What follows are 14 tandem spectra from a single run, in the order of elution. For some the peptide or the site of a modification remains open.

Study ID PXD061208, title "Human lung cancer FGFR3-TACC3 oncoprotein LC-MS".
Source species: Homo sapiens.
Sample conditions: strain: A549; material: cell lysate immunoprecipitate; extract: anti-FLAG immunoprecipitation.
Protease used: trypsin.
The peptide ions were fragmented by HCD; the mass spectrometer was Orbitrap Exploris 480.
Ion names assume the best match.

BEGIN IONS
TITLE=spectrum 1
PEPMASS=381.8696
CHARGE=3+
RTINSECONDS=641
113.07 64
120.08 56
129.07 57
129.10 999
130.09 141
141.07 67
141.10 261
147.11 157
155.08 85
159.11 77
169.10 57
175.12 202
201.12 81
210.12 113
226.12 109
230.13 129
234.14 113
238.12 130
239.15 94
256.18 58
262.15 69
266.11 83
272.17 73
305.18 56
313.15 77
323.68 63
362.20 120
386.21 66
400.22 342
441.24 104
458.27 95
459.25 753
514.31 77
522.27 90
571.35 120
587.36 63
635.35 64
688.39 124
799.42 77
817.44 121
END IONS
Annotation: y1 147.11; y2 234.14; y3 305.18; y4 362.20; y5 459.25; y7 688.39; y8 817.44; b2 141.07; y1-H2O 129.10; y1-NH3 130.09; y5-H2O 441.24; y8-H2O 799.42; y8-H2O^2 400.22; a2 113.07; int GA 129.07; int PG 155.08; int PGA 226.12; int PGAS 313.15
Putative peptide: AS[Dehydrated]SVETKPGASK
Probability: 50%
Not ruled out: ASS[Dehydrated]VETKPGASK 30%; ASSVE[Dehydrated]TKPGASK 10%; something else 10%
Too few site-determining ions to place the modification firmly.

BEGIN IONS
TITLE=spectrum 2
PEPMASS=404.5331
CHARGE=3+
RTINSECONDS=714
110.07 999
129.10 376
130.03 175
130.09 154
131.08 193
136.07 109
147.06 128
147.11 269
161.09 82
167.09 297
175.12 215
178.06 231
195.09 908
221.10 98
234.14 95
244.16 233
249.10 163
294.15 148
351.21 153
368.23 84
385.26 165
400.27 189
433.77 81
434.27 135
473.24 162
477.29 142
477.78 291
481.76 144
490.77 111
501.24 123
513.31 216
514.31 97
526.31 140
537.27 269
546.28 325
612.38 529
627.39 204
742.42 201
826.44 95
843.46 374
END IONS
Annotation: y1 147.11; y2 244.16; y3 400.27; y5 627.39; y6 742.42; y7 843.46; y8^2 490.77; y1-H2O 129.10; y1-NH3 130.09; y7-NH3 826.44; y8-H2O^2 481.76; a1 147.06; imm. H 110.07
Putative peptide: C[+71.0371]GHTN[+0.9840]NLRPK
Probability: 90%

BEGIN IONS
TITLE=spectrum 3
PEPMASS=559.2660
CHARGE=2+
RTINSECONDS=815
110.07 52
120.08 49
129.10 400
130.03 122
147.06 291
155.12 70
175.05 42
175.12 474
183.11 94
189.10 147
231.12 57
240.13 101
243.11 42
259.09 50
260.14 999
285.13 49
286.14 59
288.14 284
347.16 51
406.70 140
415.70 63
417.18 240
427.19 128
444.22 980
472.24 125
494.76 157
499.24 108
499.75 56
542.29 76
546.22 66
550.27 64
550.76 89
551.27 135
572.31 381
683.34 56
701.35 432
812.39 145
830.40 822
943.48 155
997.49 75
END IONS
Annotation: y1 175.12; y3 347.16; y4 444.22; y5 572.31; y6 701.35; y7 830.40; y7^2 415.70; y8 943.48; y8^2 472.24; b2 288.14; b3 417.18; b4 546.22; y4-NH3 427.19; y6-H2O 683.34; y7-H2O 812.39; y7-H2O^2 406.70; a1 147.06; a2 260.14
Putative peptide: C[+71.0371]LEEKPGDR
Probability: 90%

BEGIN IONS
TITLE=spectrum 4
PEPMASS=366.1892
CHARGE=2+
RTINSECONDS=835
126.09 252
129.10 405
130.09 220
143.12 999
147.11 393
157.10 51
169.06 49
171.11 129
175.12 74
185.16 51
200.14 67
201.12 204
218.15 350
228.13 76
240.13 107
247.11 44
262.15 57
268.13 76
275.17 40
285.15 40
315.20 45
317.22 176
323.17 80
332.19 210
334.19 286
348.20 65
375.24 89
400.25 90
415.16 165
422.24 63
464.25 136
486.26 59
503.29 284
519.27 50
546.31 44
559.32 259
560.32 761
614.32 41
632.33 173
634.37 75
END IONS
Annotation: y1 147.11; y2 218.15; y3 317.22; y4 464.25; b2 169.06; b3 268.13; b4 415.16; y1-H2O 129.10; y1-NH3 130.09; y2-H2O 200.14; y2-NH3 201.12; y4-CH4SO 400.25; a3 240.13; prec-CH4SO^2 334.19
Putative peptide: [Glu->pyro-Glu]-EGVM[Oxidation]VAK
Probability: 75%
Not ruled out: something else 25%

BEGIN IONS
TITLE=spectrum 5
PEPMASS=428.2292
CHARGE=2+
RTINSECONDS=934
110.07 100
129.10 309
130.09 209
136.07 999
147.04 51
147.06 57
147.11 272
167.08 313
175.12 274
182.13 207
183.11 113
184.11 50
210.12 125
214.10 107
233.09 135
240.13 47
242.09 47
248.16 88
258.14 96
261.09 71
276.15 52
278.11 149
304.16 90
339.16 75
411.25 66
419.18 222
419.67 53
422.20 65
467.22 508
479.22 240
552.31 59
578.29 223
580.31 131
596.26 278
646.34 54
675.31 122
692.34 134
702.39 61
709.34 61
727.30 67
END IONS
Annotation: y1 147.11; y2 258.14; b6 709.34; y1-H2O 129.10; y1-NH3 130.09; y2-H2O 240.13; b2-H2O 210.12; b3-H2O 339.16; b4-H2O 467.22; b5-H2O 580.31; b6-NH3 692.34
Putative peptide: QVEQLE[Dehydrated]K
Probability: 35%
Not ruled out: QVE[Dehydrated]QLEK 15%; something else 50%
Too few site-determining ions to place the modification firmly.

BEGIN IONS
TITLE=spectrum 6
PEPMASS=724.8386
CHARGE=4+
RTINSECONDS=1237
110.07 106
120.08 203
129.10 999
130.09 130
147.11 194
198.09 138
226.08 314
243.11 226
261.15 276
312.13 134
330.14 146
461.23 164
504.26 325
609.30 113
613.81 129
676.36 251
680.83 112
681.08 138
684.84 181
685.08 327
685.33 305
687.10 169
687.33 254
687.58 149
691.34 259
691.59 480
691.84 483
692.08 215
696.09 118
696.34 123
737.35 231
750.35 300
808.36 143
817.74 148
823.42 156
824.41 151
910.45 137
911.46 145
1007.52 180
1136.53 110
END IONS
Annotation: y1 147.11; y2 261.15; y4 461.23; y6 676.36; y7 823.42; y8 910.45; y9 1007.52; y9^2 504.26; y14^2 808.36; b2 243.11; b3 330.14; y1-H2O 129.10; y1-NH3 130.09; b2-NH3 226.08; b3-H2O 312.13; b11-NH3 1136.53; imm. F 120.08; y8 iso1 911.46
Putative peptide: QNSPAGNKENIKPNETS[Phospho]PSFSKAENK
Probability: 80%
Not ruled out: QNSPAGNKENIKPNET[Phospho]SPSFSKAENK 5%
Too few site-determining ions to place the modification firmly.

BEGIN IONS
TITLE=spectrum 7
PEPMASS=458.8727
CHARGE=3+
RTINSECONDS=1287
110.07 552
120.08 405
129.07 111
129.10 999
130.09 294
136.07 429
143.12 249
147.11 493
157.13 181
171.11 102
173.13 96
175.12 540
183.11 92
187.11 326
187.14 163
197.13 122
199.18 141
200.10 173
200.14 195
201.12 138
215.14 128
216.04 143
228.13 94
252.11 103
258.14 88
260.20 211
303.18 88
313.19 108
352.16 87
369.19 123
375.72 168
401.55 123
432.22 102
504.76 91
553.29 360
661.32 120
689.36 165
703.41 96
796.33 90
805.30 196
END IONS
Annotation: y1 147.11; y5 796.33; b3 352.16; y1-H2O 129.10; y1-NH3 130.09; a2 187.11; imm. H 110.07; imm. Y 136.07; imm. Y(ph) 216.04
Putative peptide: DVHNLDY[Phospho]YKK
Probability: 40%
Not ruled out: DVHNLDYY[Phospho]KK 10%; something else 50%
Too few site-determining ions to place the modification firmly.

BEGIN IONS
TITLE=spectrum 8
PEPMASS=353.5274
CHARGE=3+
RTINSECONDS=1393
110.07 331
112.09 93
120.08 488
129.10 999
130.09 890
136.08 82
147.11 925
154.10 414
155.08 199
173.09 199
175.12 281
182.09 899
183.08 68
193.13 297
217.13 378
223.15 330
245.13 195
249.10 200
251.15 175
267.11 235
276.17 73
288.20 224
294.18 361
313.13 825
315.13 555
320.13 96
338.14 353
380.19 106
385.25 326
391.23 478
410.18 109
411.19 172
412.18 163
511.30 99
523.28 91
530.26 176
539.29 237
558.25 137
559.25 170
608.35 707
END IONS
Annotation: y1 175.12; y2 288.20; y3 385.25; y3^2 193.13; y5 511.30; y6 608.35; b3 338.14; b2-H2O 183.08; b3-H2O 320.13; a2 173.09; int EHI 380.19; imm. H 110.07; imm. R-NH3 112.09
Putative peptide: AEHIPS[Dehydrated]GPLR
Probability: 85%
Not ruled out: something else 15%
Order not fixed by the main ion series: A1-H3, S6-G7

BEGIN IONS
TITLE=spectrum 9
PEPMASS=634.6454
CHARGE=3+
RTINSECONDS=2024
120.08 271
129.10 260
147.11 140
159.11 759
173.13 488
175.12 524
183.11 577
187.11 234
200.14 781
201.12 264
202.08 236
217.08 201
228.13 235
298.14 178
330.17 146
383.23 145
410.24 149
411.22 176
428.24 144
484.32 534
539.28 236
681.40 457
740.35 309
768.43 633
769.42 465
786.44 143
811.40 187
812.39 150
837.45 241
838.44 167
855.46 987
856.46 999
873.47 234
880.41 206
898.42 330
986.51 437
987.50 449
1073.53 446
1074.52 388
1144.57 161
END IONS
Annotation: y1 175.12; y4 484.32; y6 681.40; y7 768.43; y8 855.46; y8^2 428.24; y9 986.51; y10 1073.53; y11 1144.57; b2 228.13; y8-H2O 837.45; y8-NH3 838.44; b3-NH3 298.14; b4-H2O 410.24; b4-NH3 411.22; b5-H2O 539.28; b7-H2O 740.35; b8-H2O 811.40; b9-H2O 898.42; a2 200.14; int VS-CO 159.11; int SL-CO 173.13; int SL-H2O 183.11; int VS 187.11; int SL 201.12; int SN 202.08; int ES 217.08; int SLE 330.17; y8 iso1 856.46
Putative peptide: QVSLESNASMSSNT[Dehydrated]PLVR
Probability: 85%
Not ruled out: something else 15%
Order not fixed by the main ion series: Q1-V2, S3-N7, N13-T14, P15-V17

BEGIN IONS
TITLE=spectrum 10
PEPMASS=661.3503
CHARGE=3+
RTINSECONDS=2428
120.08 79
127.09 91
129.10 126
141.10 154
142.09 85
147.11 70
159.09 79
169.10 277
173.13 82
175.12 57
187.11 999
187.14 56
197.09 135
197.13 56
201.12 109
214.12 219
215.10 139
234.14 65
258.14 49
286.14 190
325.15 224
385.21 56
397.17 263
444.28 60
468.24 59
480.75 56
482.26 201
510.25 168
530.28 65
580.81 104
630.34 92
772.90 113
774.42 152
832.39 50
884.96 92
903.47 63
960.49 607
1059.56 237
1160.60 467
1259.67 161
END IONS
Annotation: y1 147.11; y2 234.14; y4 444.28; y6 774.42; y7 903.47; y8 960.49; y8^2 480.75; y9 1059.56; y9^2 530.28; y10 1160.60; y10^2 580.81; y11 1259.67; y11^2 630.34; y14^2 772.90; b2 197.09; b3 325.15; y1-H2O 129.10; y16-NH3^2 884.96; a2 169.10; int VT-CO 173.13; int VT 201.12; int TVG 258.14; int IGD 286.14; int GDIV 385.21
Putative peptide: D[-18.0106]VQIGDIVTVGEC[+71.0371]RPLSK
Probability: 35%
Not ruled out: something else 65%

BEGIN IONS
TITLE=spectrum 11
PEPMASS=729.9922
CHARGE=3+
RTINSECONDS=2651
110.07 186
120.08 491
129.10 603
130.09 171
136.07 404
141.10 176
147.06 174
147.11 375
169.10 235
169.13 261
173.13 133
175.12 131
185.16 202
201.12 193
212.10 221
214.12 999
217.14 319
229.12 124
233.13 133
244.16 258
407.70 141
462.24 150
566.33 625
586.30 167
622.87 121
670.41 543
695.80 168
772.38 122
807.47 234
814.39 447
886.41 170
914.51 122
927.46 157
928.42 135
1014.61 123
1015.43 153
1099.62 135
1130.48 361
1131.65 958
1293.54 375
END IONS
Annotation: y1 147.11; y2 244.16; y7 814.39; y7^2 407.70; y1-H2O 129.10; y1-NH3 130.09; a2 217.14; imm. F 120.08
Putative peptide: IMGFDFC[+71.0371]VSSTNPSEQEPK as its M+1 isotope
Probability: 55%
Not ruled out: something else 45%

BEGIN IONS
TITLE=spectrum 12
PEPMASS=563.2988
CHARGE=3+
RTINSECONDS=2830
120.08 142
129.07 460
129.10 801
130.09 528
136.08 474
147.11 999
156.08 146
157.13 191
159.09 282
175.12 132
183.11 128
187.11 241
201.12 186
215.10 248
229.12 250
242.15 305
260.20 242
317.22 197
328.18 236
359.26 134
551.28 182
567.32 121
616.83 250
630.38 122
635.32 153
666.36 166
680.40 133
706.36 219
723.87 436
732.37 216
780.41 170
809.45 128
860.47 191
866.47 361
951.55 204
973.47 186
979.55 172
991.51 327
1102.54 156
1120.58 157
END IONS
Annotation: y1 147.11; y2 260.20; y3 359.26; y6 732.37; y7 860.47; y8 991.51; y10^2 616.83; y11^2 666.36; y12^2 723.87; y13^2 780.41; b2 129.07; b3 242.15; y1-H2O 129.10; y1-NH3 130.09; y9-NH3 1102.54; y9-H2O^2 551.28; int DV-CO 187.11; int LD-CO 201.12; int DV 215.10; int LD 229.12; int LDV 328.18
Putative peptide: GALDVLQMKEEDVLK
Probability: 99%
Peptide ends: one end was not made by the enzyme; Order not fixed by the main ion series: G1-A2, L6-Q7, E10-D12

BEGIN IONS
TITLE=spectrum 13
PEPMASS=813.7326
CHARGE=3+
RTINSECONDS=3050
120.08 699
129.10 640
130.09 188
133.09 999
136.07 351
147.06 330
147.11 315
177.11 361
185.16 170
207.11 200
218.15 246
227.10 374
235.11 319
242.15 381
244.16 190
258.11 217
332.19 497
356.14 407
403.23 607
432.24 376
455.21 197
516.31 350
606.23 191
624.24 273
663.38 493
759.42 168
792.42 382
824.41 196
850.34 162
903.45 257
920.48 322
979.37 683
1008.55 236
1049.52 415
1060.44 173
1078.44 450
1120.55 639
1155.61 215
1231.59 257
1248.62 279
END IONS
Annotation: y1 147.11; y4 432.24; y7 759.42; b3 332.19; y1-H2O 129.10; y1-NH3 130.09; imm. F 120.08
Putative peptide: ALFC[+71.0371]GVAC[+71.0371]ALDSDGTLVLDPTSK as its M+1 isotope
Probability: 35%
Not ruled out: something else 65%

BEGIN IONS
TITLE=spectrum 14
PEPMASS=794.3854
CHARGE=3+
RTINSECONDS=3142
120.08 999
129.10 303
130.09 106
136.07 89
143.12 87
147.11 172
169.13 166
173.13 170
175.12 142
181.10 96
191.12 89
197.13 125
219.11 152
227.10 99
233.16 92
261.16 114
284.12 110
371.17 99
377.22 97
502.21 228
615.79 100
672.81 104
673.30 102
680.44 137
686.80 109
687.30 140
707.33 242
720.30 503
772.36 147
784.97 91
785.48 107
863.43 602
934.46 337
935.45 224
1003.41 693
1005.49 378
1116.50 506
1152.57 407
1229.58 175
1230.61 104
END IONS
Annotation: y1 147.11; y3 377.22; y6 707.33; y8 863.43; y9 934.46; y10 1005.49; y11 1152.57; b2 197.13; b3 371.17; b6 720.30; b9 1003.41; b10 1116.50; b11 1229.58; y1-H2O 129.10; y1-NH3 130.09; a2 169.13; int FA-CO 191.12; int FA 219.11; int PE 227.10; int IF-CO 233.16; int IF 261.16; int PEG 284.12; imm. F 120.08
Putative peptide: PVC[+71.0371]SFDPEGLIFAAGVNSEMVK
Probability: 90%